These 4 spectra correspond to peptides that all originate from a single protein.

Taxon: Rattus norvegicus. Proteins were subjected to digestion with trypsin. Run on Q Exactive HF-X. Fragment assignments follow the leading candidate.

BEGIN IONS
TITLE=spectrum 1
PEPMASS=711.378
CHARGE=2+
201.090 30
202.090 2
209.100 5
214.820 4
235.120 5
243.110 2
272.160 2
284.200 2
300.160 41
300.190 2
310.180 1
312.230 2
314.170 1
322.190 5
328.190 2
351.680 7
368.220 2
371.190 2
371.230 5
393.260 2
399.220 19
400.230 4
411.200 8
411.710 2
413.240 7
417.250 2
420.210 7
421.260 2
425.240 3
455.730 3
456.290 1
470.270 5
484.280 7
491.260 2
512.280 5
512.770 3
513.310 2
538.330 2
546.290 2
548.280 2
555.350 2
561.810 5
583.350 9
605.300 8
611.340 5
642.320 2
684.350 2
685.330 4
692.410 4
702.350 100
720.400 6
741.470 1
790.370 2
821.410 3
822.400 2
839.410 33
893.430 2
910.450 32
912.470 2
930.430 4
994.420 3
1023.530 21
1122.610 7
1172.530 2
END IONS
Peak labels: y5+ (491.260); y6+ +G (548.280); y7+ +G (605.300); y8+ +P (702.350); y8++ (351.680); y9+ +H (839.410); y9++ (420.210); y10+ +A (910.450); y10++ (455.730); y11+ +L (1023.530); y11++ (512.280); y12+ +V (1122.610); y12++ (561.810); y13++ +V (611.340); b2+ +AE (201.090); b3+ +V (300.160); b4+ +V (399.220); b6+ +LA (583.350); b7+ +H (720.400); y8-H2O+ (684.350); y8-NH3+ (685.330); y9-H2O+ (821.410); y9-NH3+ (822.400); y9-H2O++ (411.200); y10-NH3+ (893.430); b8-H2O++ (400.230); a3+ (272.160); a4+ (371.230); a6+ (555.350); a7+ (692.410); int. HP (235.120); int. VLA (284.200); int. VVL (312.230); int. LAH (322.190); int. EVV (328.190); int. VLAH (421.260)
Candidate: AEVVLAHPGGGSTAR, 0.99

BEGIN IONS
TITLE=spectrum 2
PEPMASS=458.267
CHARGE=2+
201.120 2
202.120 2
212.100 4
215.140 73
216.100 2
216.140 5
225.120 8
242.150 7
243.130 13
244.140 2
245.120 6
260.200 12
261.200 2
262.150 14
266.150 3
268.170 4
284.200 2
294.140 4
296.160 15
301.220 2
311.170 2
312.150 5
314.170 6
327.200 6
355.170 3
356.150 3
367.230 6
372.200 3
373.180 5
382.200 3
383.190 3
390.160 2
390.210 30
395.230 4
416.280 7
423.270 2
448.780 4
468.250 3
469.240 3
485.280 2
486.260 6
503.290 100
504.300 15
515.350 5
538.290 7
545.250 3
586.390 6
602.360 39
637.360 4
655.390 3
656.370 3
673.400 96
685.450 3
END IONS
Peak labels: y2+ +SR (262.150); y3+ +Q (390.210); y4+ +L (503.290); y5+ +V (602.360); y6+ +A (673.400); b2+ +EI (243.130); b3+ +A (314.170); y2-H2O+ (244.140); y2-NH3+ (245.120); y3-H2O+ (372.200); y3-NH3+ (373.180); y4-H2O+ (485.280); y4-NH3+ (486.260); y6-H2O+ (655.390); y6-NH3+ (656.370); b2-H2O+ (225.120); b3-H2O+ (296.160); b4-H2O+ (395.230); b6-NH3+ (637.360); a2+ (215.140); int. LQ (242.150)
Candidate: EIAVLQSR, 0.99

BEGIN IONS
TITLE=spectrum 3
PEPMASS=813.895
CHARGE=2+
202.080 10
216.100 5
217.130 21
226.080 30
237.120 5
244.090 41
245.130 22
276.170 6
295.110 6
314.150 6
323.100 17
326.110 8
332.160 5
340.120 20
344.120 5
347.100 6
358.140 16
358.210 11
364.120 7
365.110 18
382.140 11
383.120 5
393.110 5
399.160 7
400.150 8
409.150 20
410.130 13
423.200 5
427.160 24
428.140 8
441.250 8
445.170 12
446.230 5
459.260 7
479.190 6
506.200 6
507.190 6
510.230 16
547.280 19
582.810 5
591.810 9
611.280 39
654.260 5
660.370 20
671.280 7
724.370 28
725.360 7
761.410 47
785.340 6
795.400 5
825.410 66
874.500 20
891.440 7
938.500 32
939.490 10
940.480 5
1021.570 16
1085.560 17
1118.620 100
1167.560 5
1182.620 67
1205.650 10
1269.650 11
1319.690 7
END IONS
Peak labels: y2+ +TR (276.170); y3+ +M(ox) (423.200); y4+ +S (510.230); y5+ +T (611.280); y6+ +I (724.370); y7+ +T (825.410); y8+ +L (938.500); y9+ +F (1085.560); y10+ +P (1182.620); y10++ (591.810); y11+ +S (1269.650); b2+ +EN (244.090); b3+ +N (358.140); b4+ +S (445.170); y5-CH4SO+ (547.280); y6-CH4SO+ (660.370); y7-CH4SO+ (761.410); y8-CH4SO+ (874.500); y9-CH4SO+ (1021.570); y10-CH4SO+ (1118.620); y10-H2O++ (582.810); y11-CH4SO+ (1205.650); y12-CH4SO+ (1319.690); b2-H2O+ (226.080); b3-H2O+ (340.120); b4-H2O+ (427.160); b4-NH3+ (428.140); b6-H2O+ (671.280); b7-NH3+ (785.340); a2+ (216.100); int. NS (202.080); int. PF (245.130); int. SPF-H2O (314.150); int. SPF (332.160); int. PFL (358.210); int. PFLT (459.260)
Candidate: ENNSPFLTITSM(ox)TR, 0.99

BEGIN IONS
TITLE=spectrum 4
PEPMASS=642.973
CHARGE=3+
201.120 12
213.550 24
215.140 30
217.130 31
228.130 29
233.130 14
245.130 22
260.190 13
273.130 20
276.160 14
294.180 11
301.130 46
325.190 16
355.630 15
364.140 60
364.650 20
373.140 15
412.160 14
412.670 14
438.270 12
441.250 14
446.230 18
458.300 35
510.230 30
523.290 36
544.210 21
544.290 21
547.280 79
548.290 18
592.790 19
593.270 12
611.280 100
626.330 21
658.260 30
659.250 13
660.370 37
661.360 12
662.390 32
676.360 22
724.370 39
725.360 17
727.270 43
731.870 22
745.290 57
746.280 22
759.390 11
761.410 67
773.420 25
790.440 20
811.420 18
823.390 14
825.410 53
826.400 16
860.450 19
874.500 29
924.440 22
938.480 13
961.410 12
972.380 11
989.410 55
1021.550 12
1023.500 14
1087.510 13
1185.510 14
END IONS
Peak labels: y4+ (510.230); y5+ +T (611.280); y6+ +I (724.370); y7+ +T (825.410); y8+ +L (938.480); b2+ +HY (301.130); b4+ +EN (544.210); b5+ +N (658.260); b6+ +S (745.290); b8+ +PF (989.410); y5-CH4SO+ (547.280); y5-H2O+ (593.270); y6-CH4SO+ (660.370); y7-CH4SO+ (761.410); y8-CH4SO+ (874.500); y11-H2O++ (626.330); b3-H2O+ (412.160); b6-H2O+ (727.270); b6-H2O++ (364.140); b7-H2O++ (412.670); b8-NH3+ (972.380); b10-H2O+ (1185.510); a2+ (273.130); a8+ (961.410)
Candidate: HYENNSPFLTITSM(ox)TR, 0.99

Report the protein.
Dolichyl-diphosphooligosaccharide--protein glycosyltransferase subunit 1 (Rpn1, P07153).

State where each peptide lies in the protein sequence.
AEVVLAHPGGGSTAR (49-63), HYENNSPFLTITSMTR (215-230), ENNSPFLTITSMTR (217-230), EIAVLQSR (527-534).

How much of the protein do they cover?
Covered: 39 of 605 residues = 6%.